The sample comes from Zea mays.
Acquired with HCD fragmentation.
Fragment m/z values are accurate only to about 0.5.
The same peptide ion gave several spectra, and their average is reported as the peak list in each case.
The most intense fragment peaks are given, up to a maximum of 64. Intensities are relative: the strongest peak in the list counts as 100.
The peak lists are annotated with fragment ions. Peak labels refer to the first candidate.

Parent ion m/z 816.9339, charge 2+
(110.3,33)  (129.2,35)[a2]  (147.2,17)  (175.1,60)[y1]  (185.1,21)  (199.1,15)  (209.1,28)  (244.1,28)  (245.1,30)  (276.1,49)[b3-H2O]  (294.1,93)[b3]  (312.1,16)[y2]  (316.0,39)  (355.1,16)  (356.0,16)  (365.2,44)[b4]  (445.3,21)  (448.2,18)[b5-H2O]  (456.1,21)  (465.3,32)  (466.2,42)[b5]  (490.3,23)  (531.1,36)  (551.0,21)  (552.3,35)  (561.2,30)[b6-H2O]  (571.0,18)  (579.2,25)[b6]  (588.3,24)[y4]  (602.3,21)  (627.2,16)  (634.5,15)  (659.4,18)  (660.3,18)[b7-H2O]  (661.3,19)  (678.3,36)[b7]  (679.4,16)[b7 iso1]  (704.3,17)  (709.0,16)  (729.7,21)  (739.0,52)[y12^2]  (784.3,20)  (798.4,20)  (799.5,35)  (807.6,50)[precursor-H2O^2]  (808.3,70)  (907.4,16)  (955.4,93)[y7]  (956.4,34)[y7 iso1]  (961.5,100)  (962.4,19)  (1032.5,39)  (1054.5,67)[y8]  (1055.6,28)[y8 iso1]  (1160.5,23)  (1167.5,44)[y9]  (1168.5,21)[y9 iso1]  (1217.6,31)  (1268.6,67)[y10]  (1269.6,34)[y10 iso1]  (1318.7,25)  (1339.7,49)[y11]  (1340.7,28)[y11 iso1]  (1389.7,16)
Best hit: GVHATLVHTELYHR
Reliability: near certain
Could also be: none
Chemical formula: C73H113N23O20; Calculated mass: 1631.8532 Da; Share of listed intensity explained: 52%